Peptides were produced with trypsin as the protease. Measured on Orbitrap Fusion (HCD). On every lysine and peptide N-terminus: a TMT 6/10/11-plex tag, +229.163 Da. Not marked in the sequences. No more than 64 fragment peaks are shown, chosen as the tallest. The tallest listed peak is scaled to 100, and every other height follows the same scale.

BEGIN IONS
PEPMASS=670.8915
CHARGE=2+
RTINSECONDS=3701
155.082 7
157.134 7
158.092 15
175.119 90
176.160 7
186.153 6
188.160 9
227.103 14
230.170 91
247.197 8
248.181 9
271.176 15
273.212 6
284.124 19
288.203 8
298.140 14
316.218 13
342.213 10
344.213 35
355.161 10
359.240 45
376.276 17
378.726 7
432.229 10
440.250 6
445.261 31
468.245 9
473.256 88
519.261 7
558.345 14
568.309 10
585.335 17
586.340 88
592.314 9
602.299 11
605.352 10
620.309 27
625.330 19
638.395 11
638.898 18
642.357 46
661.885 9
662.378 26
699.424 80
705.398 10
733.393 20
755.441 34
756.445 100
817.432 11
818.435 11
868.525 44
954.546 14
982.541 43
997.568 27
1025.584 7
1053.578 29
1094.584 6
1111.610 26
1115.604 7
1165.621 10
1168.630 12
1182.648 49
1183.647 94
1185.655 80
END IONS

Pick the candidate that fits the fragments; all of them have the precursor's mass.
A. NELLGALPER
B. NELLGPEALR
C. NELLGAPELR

(B)
b and y ions that find a matching peak: 11 for A, 15 for B and 13 for C.

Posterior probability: 99%
Peak labels:
b5: 756.445
intact tag: 230.170
y1: 175.119
b3: 586.340
b2: 473.256
b4: 699.424
y6: 642.357
y3: 359.240
y8: 868.525
b7: 982.541
b1: 344.213
y7: 755.441
a2: 445.261
b8: 1053.578
y9: 997.568
precursor-NH3 2+: 662.378
int GPE: 284.124
y6-NH3: 625.330
y5: 585.335
y1-NH3: 158.092
y2-NH3: 271.176
int PEA: 298.140
a3: 558.345
int PE: 227.103
a7: 954.546
a1: 316.218
y5-NH3: 568.309
y3-NH3: 342.213
int GPEA: 355.161
precursor-H2O 2+: 661.885
y2: 288.203
int GP: 155.082
a8: 1025.584